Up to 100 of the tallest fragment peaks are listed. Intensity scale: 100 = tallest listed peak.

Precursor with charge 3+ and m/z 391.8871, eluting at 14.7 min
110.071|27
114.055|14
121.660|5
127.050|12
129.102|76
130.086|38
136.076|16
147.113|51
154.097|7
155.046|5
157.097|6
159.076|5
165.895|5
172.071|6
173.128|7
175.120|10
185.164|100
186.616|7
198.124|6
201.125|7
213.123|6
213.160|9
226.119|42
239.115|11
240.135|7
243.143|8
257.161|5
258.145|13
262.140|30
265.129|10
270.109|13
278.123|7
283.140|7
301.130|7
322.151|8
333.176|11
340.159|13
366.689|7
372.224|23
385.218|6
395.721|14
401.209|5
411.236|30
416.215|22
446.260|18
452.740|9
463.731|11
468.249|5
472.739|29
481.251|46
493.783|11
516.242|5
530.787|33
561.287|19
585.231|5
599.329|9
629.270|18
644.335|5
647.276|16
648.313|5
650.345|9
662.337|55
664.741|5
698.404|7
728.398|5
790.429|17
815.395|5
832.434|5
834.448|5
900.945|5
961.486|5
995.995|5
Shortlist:
1. LVGNKTDLADK, probability 99%
Modified residues: none; Theoretical neutral mass: 1172.6401 Da; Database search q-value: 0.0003; Observed mass: 1172.639 Da; Cleavage: one end was not made by the enzyme; Order not shown by the fragments: none
Peak assignments:
y1-H2O: 129.102
y1-NH3: 130.086
y1: 147.113
int(VG): 157.097
int(GN): 172.071
a2: 185.164
b2: 213.160
int(NK): 243.143
y2: 262.140
y3: 333.176
y7++: 395.721
y4: 446.260
y8++: 452.740
y9-NH3++: 472.739
y9++: 481.251
y10++: 530.787
y5: 561.287
y6: 662.337
b7: 728.398
y7: 790.429
y9: 961.486

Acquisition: The study covers Homo sapiens and Mus musculus. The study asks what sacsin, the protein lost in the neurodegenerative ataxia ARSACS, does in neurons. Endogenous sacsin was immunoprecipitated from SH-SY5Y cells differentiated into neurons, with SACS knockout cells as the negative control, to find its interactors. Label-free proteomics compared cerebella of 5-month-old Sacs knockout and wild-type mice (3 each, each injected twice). Conditions of this sample: strain: C57BL/6; material: cerebellum; genotype: Sacs knockout; extract: whole tissue lysate (8 M urea); method: Orbitrap Exploris 480. Enzymatic digestion was performed using trypsin. Fragmentation used: HCD.